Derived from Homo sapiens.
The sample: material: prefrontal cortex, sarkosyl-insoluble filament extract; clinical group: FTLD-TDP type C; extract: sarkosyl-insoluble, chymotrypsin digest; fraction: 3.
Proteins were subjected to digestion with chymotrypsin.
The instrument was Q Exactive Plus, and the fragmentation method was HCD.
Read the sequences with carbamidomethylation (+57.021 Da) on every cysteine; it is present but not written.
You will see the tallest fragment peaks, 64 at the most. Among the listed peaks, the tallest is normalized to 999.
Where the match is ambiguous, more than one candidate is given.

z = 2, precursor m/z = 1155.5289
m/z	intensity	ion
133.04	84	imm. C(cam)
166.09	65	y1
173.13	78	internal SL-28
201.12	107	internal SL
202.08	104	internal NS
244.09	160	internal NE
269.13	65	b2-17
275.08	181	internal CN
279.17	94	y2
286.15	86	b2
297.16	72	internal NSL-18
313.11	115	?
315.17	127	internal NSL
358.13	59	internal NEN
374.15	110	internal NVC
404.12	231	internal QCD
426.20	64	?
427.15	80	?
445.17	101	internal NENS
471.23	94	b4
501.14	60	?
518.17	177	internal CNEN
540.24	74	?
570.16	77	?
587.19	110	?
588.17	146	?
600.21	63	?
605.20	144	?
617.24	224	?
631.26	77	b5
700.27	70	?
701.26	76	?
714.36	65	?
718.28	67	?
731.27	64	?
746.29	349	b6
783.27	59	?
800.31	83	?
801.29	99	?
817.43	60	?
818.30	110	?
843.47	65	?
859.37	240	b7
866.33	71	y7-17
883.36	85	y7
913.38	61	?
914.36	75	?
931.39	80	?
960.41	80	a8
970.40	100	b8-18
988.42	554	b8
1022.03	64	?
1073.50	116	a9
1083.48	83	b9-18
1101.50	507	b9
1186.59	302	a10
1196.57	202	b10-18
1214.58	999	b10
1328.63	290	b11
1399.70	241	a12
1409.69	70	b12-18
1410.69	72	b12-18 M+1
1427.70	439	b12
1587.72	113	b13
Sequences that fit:
1. ERGQCDLELINVCNENSLF (firm)
PTMs: only the fixed ones
Elemental formula: C95H152N28O35S2
Monoisotopic mass: 2309.0416 Da
Precursor error: +0.7 ppm
Intensity explained: 76%
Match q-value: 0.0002
Source protein: Clathrin heavy chain 1 (CLTC, Q00610)
Location: 922-940
Organism: Homo sapiens
Observed mass: 2309.043 Da
Order taken from the database: E1-R2, G3-Q4, N14-S17